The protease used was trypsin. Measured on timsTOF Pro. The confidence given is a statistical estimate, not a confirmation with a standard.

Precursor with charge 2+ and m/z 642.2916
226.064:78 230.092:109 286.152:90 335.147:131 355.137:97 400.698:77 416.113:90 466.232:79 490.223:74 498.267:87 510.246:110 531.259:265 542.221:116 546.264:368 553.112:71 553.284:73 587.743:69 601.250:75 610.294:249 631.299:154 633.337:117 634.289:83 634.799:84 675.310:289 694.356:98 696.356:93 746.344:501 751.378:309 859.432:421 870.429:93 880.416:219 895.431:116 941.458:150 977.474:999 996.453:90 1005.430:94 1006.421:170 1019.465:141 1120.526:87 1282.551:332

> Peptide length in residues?
The peptide has 11 residues.

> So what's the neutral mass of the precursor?
1282.569 Da, which is the difference m/z − 1.00728 multiplied by 2.

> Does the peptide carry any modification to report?
Yes. Reportable: carbamidomethylation on C3.

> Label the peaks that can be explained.
546.264 -> y5; 675.310 -> y6; 746.344 -> y7; 859.432 -> y8; 1019.465 -> y9; 1120.526 -> y10; 286.152 -> y3-NH3

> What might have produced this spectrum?
YTC[+57.0215]IAENEAGR, 99%

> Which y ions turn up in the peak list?
y5, y6, y7, y8, y9 and y10.